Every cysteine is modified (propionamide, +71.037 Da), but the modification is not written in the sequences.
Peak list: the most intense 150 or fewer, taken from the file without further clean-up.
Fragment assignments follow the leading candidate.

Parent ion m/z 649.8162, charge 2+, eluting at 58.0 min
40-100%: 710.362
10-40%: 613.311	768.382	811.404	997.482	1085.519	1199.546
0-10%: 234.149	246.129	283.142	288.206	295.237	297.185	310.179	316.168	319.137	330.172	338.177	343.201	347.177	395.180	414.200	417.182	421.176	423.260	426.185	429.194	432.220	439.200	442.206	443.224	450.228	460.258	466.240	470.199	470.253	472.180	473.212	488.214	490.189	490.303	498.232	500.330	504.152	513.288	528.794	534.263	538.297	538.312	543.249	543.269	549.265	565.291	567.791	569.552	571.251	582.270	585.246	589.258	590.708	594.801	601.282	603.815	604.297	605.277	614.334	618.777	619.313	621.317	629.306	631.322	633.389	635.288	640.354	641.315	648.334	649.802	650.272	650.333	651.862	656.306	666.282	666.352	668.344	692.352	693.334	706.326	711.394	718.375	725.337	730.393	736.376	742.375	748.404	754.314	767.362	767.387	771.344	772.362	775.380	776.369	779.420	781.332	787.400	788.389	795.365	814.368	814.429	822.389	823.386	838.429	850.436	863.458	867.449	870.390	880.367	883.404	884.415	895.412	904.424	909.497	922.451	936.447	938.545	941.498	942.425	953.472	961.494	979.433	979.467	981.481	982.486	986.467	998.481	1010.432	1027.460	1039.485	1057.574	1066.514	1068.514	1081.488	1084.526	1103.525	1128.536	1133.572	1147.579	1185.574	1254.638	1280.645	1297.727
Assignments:
466.240  y3
613.311  y4
710.362  y5
811.404  y6
997.482  y7
1084.526  y8
1199.546  y9
488.214  b4
589.258  b5
693.334  y5-NH3
347.177  y5-NH3++
979.467  y7-H2O
1066.514  y8-H2O
470.199  b4-H2O
571.251  b5-H2O
439.200  FYQ internal
998.481  y7 isotope
Sequence: VDSWTPFYQR (almost certain)
Modified residues: none | Formula: C61H83N15O17 | Precursor mass error: +6.7 ppm | Share of listed intensity explained: 37% | Bond coverage: 7 of 9 | Protein match: Contactin-associated protein 1 (CNTNAP1, P78357) | Location: 108-117 | Protein's organism: Homo sapiens | Precursor neutral mass: 1297.618 Da | Residues the ladder does not order: Y8-R10

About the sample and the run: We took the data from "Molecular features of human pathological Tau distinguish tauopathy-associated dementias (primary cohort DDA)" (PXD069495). The material is from Homo sapiens. Recorded for this sample: material: cerebral cortex; clinical group: Alzheimer disease; extract: sarkosyl-insoluble fraction. Protease for the digest: trypsin. MS/MS acquired on timsTOF Pro.